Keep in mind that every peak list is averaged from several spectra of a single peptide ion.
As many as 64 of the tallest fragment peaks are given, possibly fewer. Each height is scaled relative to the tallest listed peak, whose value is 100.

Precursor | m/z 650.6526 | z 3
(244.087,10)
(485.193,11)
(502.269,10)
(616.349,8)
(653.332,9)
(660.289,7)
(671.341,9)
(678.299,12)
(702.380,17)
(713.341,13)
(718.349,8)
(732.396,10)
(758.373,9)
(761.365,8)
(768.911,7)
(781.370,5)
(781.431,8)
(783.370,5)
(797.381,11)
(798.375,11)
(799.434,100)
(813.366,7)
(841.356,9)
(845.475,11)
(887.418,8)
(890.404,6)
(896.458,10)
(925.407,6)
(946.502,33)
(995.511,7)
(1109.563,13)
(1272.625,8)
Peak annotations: 502.269 y4 | 702.380 y6 | 799.434 y7 | 946.502 y8 | 1109.563 y9 | 1272.625 y10 | 718.349 y11++ | 797.381 y13++ | 244.087 b2 | 678.299 b6 | 841.356 b7 | 781.431 y7-H2O | 660.289 b6-H2O | 813.366 a7 | 485.193 GTYY internal | 653.332 PSLAFH internal
Rank 1: DQIGTYYYFPSLAFHK - very high, 99%
Formula: C95H128N20O25
Matched intensity: 67%
Residues the ladder does not order: D1-Q2, G4-T5, S11-L12, A13-K16

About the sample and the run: Sampled organism(s): Zea mays. The method of fragmentation was CID.